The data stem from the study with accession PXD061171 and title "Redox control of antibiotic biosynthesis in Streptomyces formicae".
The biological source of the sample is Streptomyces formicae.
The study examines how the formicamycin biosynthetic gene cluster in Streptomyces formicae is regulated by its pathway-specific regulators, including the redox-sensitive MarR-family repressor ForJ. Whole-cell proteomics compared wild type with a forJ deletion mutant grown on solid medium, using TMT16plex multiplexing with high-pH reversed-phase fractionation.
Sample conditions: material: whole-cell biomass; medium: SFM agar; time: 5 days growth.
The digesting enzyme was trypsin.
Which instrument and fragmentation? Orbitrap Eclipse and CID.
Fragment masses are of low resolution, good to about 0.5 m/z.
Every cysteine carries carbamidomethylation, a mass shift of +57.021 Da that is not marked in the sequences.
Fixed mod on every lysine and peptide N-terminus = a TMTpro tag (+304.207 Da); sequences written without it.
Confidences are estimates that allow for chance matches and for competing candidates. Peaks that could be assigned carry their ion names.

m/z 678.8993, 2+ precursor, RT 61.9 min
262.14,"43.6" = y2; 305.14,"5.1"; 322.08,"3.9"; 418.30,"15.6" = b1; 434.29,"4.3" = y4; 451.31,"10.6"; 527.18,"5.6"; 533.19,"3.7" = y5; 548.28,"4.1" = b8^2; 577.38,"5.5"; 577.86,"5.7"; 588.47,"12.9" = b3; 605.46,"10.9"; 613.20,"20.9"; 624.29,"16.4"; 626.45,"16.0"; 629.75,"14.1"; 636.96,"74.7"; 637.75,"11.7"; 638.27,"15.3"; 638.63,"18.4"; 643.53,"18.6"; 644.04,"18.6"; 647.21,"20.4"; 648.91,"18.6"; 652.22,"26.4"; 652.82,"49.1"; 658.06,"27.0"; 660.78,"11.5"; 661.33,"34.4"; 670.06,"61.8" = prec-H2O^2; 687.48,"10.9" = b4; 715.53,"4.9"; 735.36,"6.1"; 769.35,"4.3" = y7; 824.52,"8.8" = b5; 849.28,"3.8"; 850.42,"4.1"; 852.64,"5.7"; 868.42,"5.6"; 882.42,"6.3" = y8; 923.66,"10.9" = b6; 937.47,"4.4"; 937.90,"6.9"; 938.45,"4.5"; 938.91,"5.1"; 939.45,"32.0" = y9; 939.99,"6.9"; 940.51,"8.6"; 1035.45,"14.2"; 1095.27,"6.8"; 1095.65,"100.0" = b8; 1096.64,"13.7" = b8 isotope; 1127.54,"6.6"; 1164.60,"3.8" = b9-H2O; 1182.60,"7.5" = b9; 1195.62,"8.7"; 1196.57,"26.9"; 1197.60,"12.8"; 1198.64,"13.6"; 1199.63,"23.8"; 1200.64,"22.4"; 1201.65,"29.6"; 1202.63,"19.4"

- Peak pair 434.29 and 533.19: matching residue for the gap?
  Observed 98.90, residue mass 99.07, matched to valine (V).

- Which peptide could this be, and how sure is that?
  LGLVHVGDSR
Chance of being right: 0.99
Could also be: none

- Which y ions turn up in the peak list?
  y2, y4, y5, y7, y8 and y9.